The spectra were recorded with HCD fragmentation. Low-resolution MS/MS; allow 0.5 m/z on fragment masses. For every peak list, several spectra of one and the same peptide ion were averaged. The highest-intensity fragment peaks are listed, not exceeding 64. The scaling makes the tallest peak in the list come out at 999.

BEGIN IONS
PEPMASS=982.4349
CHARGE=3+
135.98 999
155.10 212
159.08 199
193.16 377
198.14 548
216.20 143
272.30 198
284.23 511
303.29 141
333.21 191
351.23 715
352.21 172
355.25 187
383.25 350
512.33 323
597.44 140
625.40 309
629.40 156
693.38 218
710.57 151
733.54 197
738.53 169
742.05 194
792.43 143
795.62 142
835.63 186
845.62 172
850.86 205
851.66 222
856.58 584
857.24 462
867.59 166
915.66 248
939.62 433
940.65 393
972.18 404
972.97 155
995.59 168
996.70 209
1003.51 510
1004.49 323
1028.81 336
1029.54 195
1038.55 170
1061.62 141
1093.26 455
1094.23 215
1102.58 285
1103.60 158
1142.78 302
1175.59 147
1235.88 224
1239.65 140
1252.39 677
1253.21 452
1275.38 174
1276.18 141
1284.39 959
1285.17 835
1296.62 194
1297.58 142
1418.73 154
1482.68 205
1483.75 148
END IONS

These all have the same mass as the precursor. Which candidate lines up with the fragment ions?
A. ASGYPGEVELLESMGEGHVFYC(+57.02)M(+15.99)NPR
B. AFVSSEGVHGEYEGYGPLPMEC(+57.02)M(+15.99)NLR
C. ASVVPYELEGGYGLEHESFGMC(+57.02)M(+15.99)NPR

A
Matches (b and y ions) = 20 for A, 4 for B and 9 for C.

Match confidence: confident, 99%
Fragment annotation: {"imm(Y)": 135.98, "b2": 159.08, "b3-H2O": 198.14, "b3": 216.20, "y2": 272.30, "y5": 693.38, "y12++": 742.05, "y14++": 850.86, "y6 or y22+++": 856.58, "y15++": 915.66, "y16++ or b19++": 972.18, "y7 or b10": 1003.51, "y17++": 1028.81, "y18++": 1093.26, "y8": 1102.58, "y8 M+1": 1103.60, "y19++": 1142.78, "y21++": 1235.88, "y9": 1239.65, "y22-H2O++": 1275.38, "y22++": 1284.39, "y10": 1296.62, "y10 M+1": 1297.58, "y12": 1482.68, "y12 M+1": 1483.75}